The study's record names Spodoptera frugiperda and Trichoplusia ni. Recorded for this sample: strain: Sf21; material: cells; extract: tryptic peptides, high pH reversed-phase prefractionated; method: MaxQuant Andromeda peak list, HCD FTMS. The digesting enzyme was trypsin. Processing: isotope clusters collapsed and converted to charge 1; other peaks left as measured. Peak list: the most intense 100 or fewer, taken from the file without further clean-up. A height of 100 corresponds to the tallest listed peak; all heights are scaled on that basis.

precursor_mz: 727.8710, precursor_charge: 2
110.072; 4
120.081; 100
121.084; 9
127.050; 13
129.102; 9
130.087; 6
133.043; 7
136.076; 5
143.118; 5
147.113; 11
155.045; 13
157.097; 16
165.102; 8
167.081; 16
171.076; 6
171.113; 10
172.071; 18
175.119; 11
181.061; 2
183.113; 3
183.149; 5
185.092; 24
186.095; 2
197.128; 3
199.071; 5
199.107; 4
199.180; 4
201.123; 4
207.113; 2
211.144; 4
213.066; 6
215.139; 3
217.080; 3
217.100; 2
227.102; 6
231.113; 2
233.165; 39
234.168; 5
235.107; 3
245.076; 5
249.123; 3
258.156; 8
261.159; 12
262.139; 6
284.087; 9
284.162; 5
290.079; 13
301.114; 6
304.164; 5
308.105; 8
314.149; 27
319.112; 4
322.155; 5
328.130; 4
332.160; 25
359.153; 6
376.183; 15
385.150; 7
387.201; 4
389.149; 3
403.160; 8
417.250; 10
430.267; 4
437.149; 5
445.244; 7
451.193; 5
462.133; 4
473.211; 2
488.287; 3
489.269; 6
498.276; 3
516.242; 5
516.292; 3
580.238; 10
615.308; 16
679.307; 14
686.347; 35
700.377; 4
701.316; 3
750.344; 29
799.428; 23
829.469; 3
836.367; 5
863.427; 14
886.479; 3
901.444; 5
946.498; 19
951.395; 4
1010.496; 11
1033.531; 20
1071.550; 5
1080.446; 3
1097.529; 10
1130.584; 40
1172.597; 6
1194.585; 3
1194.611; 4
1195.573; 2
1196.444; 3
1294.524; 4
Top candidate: FLPSFLAVEEM(+15.99)R, probability 99%
PTMs: oxidation on M11; Calculated mass: 1453.7275 Da; Error: -0.1 ppm; Intensity explained: 55%; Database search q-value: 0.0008; Order taken from the database: F1-L2
Explained peaks: 175.119 [y1], 322.155 [y2], 451.193 [y3], 580.238 [y4], 679.307 [y5], 750.344 [y6], 863.427 [y7], 1010.496 [y8], 1097.529 [y9], 1194.585 [y10], 261.159 [b2], 445.244 [b4], 258.156 [y2-CH4SO], 387.201 [y3-CH4SO], 516.242 [y4-CH4SO], 615.308 [y5-CH4SO], 686.347 [y6-CH4SO], 799.428 [y7-CH4SO], 946.498 [y8-CH4SO], 1033.531 [y9-CH4SO], 1130.584 [y10-CH4SO], 233.165 [a2], 417.250 [a4], 314.149 [int PSF-H2O], 332.160 [int PSF], 120.081 [immonium F], 121.084 [immonium F M+1], 234.168 [a2 M+1]